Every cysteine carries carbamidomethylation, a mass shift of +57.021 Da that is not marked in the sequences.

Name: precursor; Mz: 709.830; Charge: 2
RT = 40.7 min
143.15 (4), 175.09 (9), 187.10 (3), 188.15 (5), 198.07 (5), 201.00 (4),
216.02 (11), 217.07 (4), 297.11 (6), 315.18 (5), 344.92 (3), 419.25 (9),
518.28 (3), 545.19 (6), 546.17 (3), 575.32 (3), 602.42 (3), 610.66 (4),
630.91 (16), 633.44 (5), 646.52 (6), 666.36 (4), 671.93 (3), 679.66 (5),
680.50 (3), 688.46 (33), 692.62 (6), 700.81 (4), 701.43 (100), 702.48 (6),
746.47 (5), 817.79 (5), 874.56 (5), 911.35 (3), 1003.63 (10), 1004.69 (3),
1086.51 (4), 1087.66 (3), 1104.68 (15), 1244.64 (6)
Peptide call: [Carbamyl]-DRDDEQTILDR
Confidence: 35%
Neutral mass: 1417.645 Da
Identified fragments: 630.91 y10^2; 1104.68 y9; 175.09 y1; 1244.64 b10; 545.19 b4; 297.11 b2-H2O; 874.56 y7; 315.18 b2; 700.81 precursor-H2O^2; 1086.51 y9-H2O; 546.17 b4 isotope

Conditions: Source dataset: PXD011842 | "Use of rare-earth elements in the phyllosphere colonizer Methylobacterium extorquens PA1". The material is from Methylorubrum extorquens PA1. Sample conditions: strain: PA1; material: bacterial cells. Proteins were digested with trypsin. Fragmentation by HCD; spectra measured on Orbitrap Fusion. Expect fragment mass errors of up to 0.5 m/z.